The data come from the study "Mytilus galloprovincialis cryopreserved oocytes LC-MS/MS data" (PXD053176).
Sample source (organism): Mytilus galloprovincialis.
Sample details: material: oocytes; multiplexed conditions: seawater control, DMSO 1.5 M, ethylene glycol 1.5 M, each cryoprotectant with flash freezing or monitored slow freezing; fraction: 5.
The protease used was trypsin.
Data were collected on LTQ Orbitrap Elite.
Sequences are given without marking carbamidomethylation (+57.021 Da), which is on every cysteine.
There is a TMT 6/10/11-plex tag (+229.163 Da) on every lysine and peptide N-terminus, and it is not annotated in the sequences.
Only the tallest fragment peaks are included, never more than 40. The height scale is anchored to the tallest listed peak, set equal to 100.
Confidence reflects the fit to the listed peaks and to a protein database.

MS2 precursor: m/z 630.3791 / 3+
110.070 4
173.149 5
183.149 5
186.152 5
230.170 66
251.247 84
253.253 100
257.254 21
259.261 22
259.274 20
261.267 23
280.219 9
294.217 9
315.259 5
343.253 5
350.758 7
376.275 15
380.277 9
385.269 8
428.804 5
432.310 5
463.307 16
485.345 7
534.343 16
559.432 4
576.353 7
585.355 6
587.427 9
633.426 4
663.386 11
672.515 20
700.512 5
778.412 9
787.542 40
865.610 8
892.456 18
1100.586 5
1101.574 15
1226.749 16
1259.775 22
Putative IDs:
* KLSPINDEASK	0.99
Chemical formula: C75[13C]12H148N17[15N]3O25; Precursor error: -4.4 ppm; Bonds covered: 9 of 10; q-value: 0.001; From protein: Vitellogenin (MGAL_10B083961, A0A8B6F3S5); Location: 1405-1415; Measured neutral mass: 1888.115 Da; Stretches of unproven order: P4-I5
Matched peaks:
110.070 4 n/a
173.149 5 n/a
183.149 5 n/a
186.152 5 n/a
230.170 66 cleaved tag
251.247 84 n/a
253.253 100 n/a
257.254 21 n/a
259.261 22 n/a
259.274 20 n/a
261.267 23 n/a
280.219 9 n/a
294.217 9 b1++
315.259 5 n/a
343.253 5 n/a
350.758 7 b2++
376.275 15 y1+
380.277 9 n/a
385.269 8 b3-H2O++
428.804 5 n/a
432.310 5 n/a
463.307 16 y2+
485.345 7 n/a
534.343 16 y3+
559.432 4 a1+
576.353 7 n/a
585.355 6 n/a
587.427 9 b1+
633.426 4 n/a
663.386 11 y4+
672.515 20 a2+
700.512 5 b2+
778.412 9 y5+
787.542 40 b3+
865.610 8 n/a
892.456 18 y6+
1100.586 5 n/a
1101.574 15 n/a
1226.749 16 b7+
1259.775 22 n/a